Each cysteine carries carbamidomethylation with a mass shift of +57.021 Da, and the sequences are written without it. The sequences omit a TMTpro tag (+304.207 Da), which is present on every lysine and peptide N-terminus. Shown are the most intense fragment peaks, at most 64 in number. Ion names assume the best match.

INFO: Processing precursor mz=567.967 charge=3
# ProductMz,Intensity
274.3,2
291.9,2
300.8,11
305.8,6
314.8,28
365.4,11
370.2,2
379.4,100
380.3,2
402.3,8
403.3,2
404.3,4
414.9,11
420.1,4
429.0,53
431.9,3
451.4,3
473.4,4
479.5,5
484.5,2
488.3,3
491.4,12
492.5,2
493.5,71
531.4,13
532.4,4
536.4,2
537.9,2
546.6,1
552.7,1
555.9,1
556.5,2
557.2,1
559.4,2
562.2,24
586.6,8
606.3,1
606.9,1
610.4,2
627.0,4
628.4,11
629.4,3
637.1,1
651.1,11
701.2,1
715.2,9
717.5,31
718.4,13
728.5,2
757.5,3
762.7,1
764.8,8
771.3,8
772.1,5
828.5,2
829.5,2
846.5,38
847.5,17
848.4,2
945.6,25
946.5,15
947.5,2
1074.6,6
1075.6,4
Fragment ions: y2+ 274.3; b3++ 314.8; b4++ 379.4; y3+ 402.3; y3+ iso1 403.3; b1+ 404.3; y6-H2O++ 414.9; b5++ 429.0; b2+ 491.4; b2+ iso1 492.5; b6++ 493.5; y4+ 531.4; y4+ iso1 532.4; parent-H2O+++ 562.2; b7++ 586.6; b3+ 628.4; b3+ iso1 629.4; b8++ 651.1; b9++ 715.2; y5+ 717.5; y5+ iso1 718.4; b4+ 757.5; y6-H2O+ 828.5; y6+ 846.5; y6+ iso1 847.5; y7+ 945.6; y7+ iso1 946.5; y8+ 1074.6; y8+ iso1 1075.6
Proposed peptides:
  VSHEVEWEQVR [99%]
Precursor neutral mass: 1700.879 Da

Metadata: Material from Streptomyces venezuelae was analysed. Experimental condition: strain: NRRL B-65442; material: mycelium from agar colonies; time: 5 days; mixed channels: wild type and mtrA deletion, each on MYM agar and R2YE agar; genome: NZ_CP018074.1. The proteins had been digested by trypsin. Fragmentation: CID; instrument: Orbitrap Eclipse. Fragment masses are of low resolution, good to about 0.5 m/z.